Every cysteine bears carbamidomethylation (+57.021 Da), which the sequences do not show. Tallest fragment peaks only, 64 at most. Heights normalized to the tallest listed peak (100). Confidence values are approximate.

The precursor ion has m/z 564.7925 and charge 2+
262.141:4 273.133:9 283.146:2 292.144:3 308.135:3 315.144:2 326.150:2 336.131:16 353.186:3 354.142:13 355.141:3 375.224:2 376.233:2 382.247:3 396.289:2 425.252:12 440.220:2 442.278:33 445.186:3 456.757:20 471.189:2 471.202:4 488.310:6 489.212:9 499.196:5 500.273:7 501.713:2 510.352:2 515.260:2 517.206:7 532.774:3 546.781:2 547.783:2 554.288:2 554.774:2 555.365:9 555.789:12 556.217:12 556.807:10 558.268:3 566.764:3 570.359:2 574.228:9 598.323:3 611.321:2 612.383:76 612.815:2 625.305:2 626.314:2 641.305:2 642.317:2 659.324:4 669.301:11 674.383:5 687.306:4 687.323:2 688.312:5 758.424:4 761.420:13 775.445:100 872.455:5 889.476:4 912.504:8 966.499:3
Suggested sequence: ESHYGLPLGR
Conf.: 99%
Could also be: n/a
Mods: none
Chemical formula: C50H77N15O15
Error: -1.7 ppm
Backbone bonds with an ion: 6 of 9
Precursor neutral mass: 1127.570 Da
Marked peaks:
775.445,y(7)
612.383,y(6)
442.278,y(4)
456.757,y(8)++
336.131,b(3)-H2O
354.142,b(3)
556.217,b(5)-H2O
555.789,p-H2O++
425.252,y(4)-NH3
669.301,b(6)-H2O
555.365,y(5)
574.228,b(5)
489.212,a(4)
912.504,y(8)
500.273,y(9)++
517.206,b(4)
499.196,b(4)-H2O
687.306,b(6)
758.424,y(7)-NH3
445.186,int. SHYG
326.150,a(3)
440.220,b(8)-H2O++

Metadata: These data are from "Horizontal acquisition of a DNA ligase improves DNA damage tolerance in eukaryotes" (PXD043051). Taxon: Adineta vaga. Recorded for this sample: material: whole animal soluble protein extract. The digestion used trypsin. Spectra from timsTOF Pro.